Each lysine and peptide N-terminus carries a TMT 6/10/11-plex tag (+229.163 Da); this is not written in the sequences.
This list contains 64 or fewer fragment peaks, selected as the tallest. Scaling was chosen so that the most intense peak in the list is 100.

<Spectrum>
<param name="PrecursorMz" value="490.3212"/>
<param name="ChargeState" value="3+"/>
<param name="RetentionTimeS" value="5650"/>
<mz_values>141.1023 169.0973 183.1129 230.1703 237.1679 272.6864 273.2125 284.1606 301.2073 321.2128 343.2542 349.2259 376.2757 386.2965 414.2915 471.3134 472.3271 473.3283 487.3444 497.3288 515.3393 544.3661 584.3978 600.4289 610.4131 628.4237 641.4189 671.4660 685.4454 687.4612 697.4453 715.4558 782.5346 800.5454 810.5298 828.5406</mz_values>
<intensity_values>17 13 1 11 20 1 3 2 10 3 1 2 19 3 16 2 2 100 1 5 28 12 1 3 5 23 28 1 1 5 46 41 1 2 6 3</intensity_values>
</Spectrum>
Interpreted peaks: 473.3283 [y2]; 697.4453 [b5-H2O]; 715.4558 [b5]; 641.4189 [y4]; 515.3393 [b3]; 628.4237 [b4]; 237.1679 [y2++]; 376.2757 [y1]; 141.1023 [int(PA-CO)]; 414.2915 [b2]; 169.0973 [int(PA)]; 544.3661 [y3]; 230.1703 [tag ion]; 301.2073 [b1]; 810.5298 [b6-H2O]; 687.4612 [a5]; 497.3288 [b3-H2O]; 610.4131 [b4-H2O]; 600.4289 [a4]; 386.2965 [a2]; 828.5406 [b6]; 321.2128 [y4++]; 273.2125 [a1]; 800.5454 [a6]; 487.3444 [a3]; 272.6864 [y3++]
Hits: {"AITLSIPAPK": "secure"}
PTMs: only the fixed ones
Theoretical neutral mass: 1467.9430 Da
Matched intensity: 96%
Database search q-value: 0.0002
From protein: Ankyrin (Ank, Q24241)
Position in protein: 1154-1163
Observed mass: 1467.942 Da
Stretches of unproven order: none

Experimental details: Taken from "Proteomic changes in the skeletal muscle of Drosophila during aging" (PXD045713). The origin of the sample is Drosophila melanogaster. The study asks how the skeletal muscle proteome of Drosophila changes with age, as part of work on the ubiquitin-conjugating enzyme UBE2D/eff in proteostasis. Thoraces from young (1-week) and old (8-week) male w1118 flies (5 biological replicates each) were TMT-labelled, pooled and fractionated, so every run holds all samples. Experimental condition: run type: fraction series; strain: w1118; material: thorax (skeletal muscle), male; mixed conditions: age 1 week and 8 weeks; fraction: 12. Enzymatic digestion was performed using trypsin. Instrument used: Orbitrap Fusion. Fragmentation used: HCD.